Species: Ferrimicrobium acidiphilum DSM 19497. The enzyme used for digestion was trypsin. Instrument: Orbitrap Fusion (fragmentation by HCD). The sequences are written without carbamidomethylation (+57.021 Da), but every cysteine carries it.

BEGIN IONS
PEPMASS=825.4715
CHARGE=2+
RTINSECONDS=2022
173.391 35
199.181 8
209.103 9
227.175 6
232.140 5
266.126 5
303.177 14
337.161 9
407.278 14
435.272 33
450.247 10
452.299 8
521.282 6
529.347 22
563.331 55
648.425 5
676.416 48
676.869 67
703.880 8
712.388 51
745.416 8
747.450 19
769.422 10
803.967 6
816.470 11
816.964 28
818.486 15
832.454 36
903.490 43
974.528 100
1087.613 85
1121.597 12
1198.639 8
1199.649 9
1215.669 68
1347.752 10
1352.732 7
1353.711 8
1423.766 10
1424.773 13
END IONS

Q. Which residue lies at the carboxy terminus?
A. Arginine (R)

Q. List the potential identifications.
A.
- IIAHQIAASTDLIAGR | 99%

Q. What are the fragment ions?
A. 232.140 [y_2+] | 303.177 [y_3+] | 529.347 [y_5+] | 745.416 [y_7+] | 832.454 [y_8+] | 903.490 [y_9+] | 974.528 [y_10+] | 1087.613 [y_11+] | 1215.669 [y_12+] | 1352.732 [y_13+] | 676.869 [y_13++] | 1423.766 [y_14+] | 712.388 [y_14++] | 227.175 [b_2+] | 435.272 [b_4+] | 563.331 [b_5+] | 676.416 [b_6+] | 747.450 [b_7+] | 818.486 [b_8+] | 1121.597 [b_11+] | 1347.752 [b_13+] | 1198.639 [y_12-NH3+] | 703.880 [y_14-NH3++] | 199.181 [a_2+] | 407.278 [a_4+] | 816.470 [precursor-H2O++] | 816.964 [precursor-NH3++] | 209.103 [AH internal] | 266.126 [HQ internal] | 337.161 [AHQ internal] | 450.247 [IAHQ internal] | 1199.649 [y_12-NH3+ 13C] | 1424.773 [y_14+ 13C]